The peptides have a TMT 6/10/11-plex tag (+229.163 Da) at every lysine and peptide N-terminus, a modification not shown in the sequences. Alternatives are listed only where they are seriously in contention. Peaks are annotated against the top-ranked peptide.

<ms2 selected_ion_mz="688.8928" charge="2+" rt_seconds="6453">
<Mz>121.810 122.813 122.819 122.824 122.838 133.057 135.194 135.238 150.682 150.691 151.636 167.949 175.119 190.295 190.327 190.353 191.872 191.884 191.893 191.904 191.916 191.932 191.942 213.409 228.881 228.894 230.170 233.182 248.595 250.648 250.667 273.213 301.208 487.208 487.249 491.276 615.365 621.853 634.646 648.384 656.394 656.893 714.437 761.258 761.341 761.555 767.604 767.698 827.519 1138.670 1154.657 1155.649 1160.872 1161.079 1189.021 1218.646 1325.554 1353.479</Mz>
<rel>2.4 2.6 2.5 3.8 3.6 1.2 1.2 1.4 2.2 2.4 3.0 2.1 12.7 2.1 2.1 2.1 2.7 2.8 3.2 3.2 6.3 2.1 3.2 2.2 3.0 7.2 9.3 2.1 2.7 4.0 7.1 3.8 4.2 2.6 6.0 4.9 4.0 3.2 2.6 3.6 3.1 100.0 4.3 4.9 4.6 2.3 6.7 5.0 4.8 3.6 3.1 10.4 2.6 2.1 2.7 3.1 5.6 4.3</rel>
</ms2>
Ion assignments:
175.119 y1
230.170 tag ion
273.213 a1
301.208 b1
615.365 b4
656.893 precursor-CH4SO^2+
714.437 b5
827.519 b6
1138.670 b9-CH4SO
Peptide candidates:
1) ANLSVLM[Oxidation]LDR	90%
Molecular formula: C56[13C]4H106N15[15N]O18S
Share of listed intensity explained: 46%
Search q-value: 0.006
Source protein: Thioredoxin reductase (trxB, A0A171JAH8)
Protein positions: 26-35
Taxon: Lacticaseibacillus rhamnosus
Measured neutral mass: 1375.771 Da

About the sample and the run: The sample is from Lacticaseibacillus rhamnosus. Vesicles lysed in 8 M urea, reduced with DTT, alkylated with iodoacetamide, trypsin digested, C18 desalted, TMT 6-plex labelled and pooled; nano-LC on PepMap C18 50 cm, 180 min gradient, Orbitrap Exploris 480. Conditions of this sample: strain: BS-Pro-8 (KCTC 15876BP); material: bacterial vesicles (extracellular vesicles and cell-derived vesicles, pooled); method: TMT 6-plex, nano-LC C18, Orbitrap Exploris 480; tmt channels: extracellular vesicles and cell-derived vesicles. enzyme=trypsin. Acquired with HCD fragmentation.